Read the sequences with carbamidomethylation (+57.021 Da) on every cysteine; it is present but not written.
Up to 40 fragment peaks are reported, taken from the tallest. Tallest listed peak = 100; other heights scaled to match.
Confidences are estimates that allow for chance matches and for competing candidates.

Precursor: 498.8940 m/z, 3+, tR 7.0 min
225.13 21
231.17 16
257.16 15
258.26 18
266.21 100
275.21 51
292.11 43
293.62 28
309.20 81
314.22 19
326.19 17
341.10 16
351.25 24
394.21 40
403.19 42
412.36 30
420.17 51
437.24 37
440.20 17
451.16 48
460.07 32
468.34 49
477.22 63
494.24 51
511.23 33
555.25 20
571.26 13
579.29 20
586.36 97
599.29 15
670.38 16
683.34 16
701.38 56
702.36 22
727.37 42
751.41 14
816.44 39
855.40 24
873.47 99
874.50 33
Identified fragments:
275.21,y2 +KK
412.36,y3 +H
586.36,y5 +SS
293.62,y5^2+
701.38,y6 +D
351.25,y6^2+
816.44,y7 +D
873.47,y8 +G
309.20,b2 +[+43.0058]-HQ
494.24,b4 +QG
257.16,y2-H2O
258.26,y2-NH3
855.40,y8-H2O
420.17,b3-NH3
477.22,b4-NH3
292.11,y8^3+ or b2-NH3
437.24,b3 or y8^2+
702.36,y6 isotope
874.50,y8 isotope
Call: [+43.0058]-HQQGQGDDSSHKK, likely

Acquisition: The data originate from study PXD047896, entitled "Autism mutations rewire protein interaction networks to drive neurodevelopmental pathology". The biological source of the sample is Homo sapiens. Digested with trypsin. Fragmentation used: HCD. MS2 resolution: low (0.5 m/z tolerance).